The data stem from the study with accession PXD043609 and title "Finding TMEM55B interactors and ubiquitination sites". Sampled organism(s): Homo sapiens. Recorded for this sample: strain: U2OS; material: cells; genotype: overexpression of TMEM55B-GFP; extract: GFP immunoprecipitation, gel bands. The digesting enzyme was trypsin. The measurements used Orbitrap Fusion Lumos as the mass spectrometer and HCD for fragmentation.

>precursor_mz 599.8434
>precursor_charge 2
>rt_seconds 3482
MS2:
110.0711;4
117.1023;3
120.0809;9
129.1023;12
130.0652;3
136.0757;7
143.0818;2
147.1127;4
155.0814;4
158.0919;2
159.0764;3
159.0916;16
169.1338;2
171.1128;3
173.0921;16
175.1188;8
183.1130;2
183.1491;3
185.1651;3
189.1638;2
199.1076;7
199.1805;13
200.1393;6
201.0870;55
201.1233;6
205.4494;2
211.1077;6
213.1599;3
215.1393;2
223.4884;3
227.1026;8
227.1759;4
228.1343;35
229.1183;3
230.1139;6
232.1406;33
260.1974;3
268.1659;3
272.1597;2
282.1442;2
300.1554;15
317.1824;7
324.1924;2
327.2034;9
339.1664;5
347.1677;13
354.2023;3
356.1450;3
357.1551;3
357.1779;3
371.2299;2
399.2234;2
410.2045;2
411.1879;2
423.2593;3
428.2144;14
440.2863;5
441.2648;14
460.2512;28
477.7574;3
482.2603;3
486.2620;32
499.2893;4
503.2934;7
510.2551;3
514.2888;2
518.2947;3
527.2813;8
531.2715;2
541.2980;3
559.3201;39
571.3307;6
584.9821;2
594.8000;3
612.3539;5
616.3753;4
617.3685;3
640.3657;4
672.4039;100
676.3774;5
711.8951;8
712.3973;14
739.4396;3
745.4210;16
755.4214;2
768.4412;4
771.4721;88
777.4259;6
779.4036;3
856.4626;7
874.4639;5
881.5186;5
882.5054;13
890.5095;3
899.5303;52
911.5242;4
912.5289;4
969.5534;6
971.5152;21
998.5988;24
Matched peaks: 175.1188 (y1 +R), 232.1406 (y2 +G), 347.1677 (y3 +D), 460.2512 (y4 +L), 559.3201 (y5 +V), 672.4039 (y6 +L), 771.4721 (y7 +V), 899.5303 (y8 +Q), 998.5988 (y9 +V), 201.0870 (b2 +AE), 300.1554 (b3 +V), 428.2144 (b4 +Q), 527.2813 (b5 +V), 640.3657 (b6 +L), 739.4396 (b7 +V), 158.0919 (y1-NH3), 881.5186 (y8-H2O), 882.5054 (y8-NH3), 441.2648 (y8-H2O 2+), 282.1442 (b3-H2O), 410.2045 (b4-H2O), 411.1879 (b4-NH3), 510.2551 (b5-NH3), 173.0921 (a2), 272.1597 (a3), 499.2893 (a5), 185.1651 (int(VL-CO)), 200.1393 (int(VQ-CO)), 201.1233 (int(EV-CO)), 211.1077 (int(EV-H2O)), 213.1599 (int(VL)), 228.1343 (int(VQ)), 229.1183 (int(EV)), 327.2034 (int(VQV)), 339.1664 (int(EVQ-H2O)), 357.1779 (int(EVQ)), 440.2863 (int(VQVL))
Match: AEVQVLVLDGR
Certainty: almost certain
Formula: C52H91N15O17
Calculated mass: 1197.6717 Da
Explained intensity: 65%
Bond coverage: 9 of 10
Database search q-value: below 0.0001
Taxon: Homo sapiens
Order not fixed by the main ion series: A1-E2